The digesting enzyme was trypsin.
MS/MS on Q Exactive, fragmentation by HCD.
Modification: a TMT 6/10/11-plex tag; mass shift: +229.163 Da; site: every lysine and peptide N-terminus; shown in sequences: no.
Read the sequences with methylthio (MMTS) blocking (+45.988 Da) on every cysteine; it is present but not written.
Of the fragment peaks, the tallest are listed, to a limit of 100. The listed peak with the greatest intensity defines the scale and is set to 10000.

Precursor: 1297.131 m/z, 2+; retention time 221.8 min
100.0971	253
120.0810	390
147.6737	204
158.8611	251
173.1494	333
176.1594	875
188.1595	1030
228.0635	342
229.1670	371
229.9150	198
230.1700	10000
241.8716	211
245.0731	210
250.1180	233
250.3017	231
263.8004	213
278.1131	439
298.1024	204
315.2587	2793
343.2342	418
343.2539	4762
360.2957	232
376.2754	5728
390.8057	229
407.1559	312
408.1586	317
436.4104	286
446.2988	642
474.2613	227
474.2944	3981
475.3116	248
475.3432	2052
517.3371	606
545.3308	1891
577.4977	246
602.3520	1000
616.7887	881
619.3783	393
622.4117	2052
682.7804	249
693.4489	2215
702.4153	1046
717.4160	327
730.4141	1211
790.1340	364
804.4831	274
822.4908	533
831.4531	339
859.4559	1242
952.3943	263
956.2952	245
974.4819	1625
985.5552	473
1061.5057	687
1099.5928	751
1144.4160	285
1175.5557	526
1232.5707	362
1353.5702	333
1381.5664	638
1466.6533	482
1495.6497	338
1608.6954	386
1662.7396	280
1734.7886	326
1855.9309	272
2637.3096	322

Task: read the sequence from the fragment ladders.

Charge 2+ and m/z 1297.131 put the neutral mass of the precursor at 2592.247 Da.

y series, C-terminal end first, starting from the mass of water plus a proton (19.018):
y1 376.2754: +357.2576 = K(+229.16)
y2 475.3432: +99.0678 = V
y3 622.4117: +147.0685 = F
y4 693.4489: +71.0372 = A
y5 822.4908: +129.0419 = E
y6 985.5552: +163.0644 = Y
y7 1099.5928: +114.0376 = N
y 1734.7886: +635.1958 = a gap that this step does not resolve
Remaining mass between the last y ion and MH+: 858.47 = a gap that this step does not resolve

Here is the b series, read from the N-terminus and starting from a proton (1.007):
b1 343.2539: +342.2466 = L/I with the terminal +229.16
b2 474.2944: +131.0405 = M
b3 545.3308: +71.0364 = A
b4 602.3520: +57.0212 = G
b5 730.4141: +128.0621 = Q
b6 859.4559: +129.0418 = E
b7 974.4819: +115.0260 = D
b8 1061.5057: +87.0238 = S
b9 1175.5557: +114.0500 = N
b10 1232.5707: +57.0150 = G
b11 1381.5664: +148.9957 = C(+45.99)
b13 1608.6954: +227.1290 = a gap that may be A + R, or L/I + N, or Q + V (this step gives no order)

Given the precursor mass, the b ion at 1381.5664 and the y ion at 1099.5928 break bonds that are 113.10 apart: L/I

The match is LMAGQEDSNGCINYEAFVK (calculated mass 2592.243 Da). The steps do not tell L from I, so the letters chosen there are not shown by the ladders.

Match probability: 99%
Peak labels: 376.2754: y1 +K | 475.3432: y2 +V | 622.4117: y3 +F | 693.4489: y4 +A | 822.4908: y5 +E | 985.5552: y6 +Y | 1099.5928: y7 +N | 1734.7886: y13 | 343.2539: b1 +L | 474.2944: b2 +M | 545.3308: b3 +A | 602.3520: b4 +G | 730.4141: b5 +Q | 859.4559: b6 +E | 974.4819: b7 +D | 1061.5057: b8 +S | 1175.5557: b9 +N | 1232.5707: b10 +G | 1381.5664: b11 +C | 1608.6954: b13 +IN | 804.4831: y5-H2O | 315.2587: a1 | 446.2988: a2 | 517.3371: a3 | 702.4153: a5 | 831.4531: a6 | 1353.5702: a11 | 250.1180: int NY-CO | 278.1131: int NY | 407.1559: int NYE | 120.0810: immonium F | 230.1700: whole tag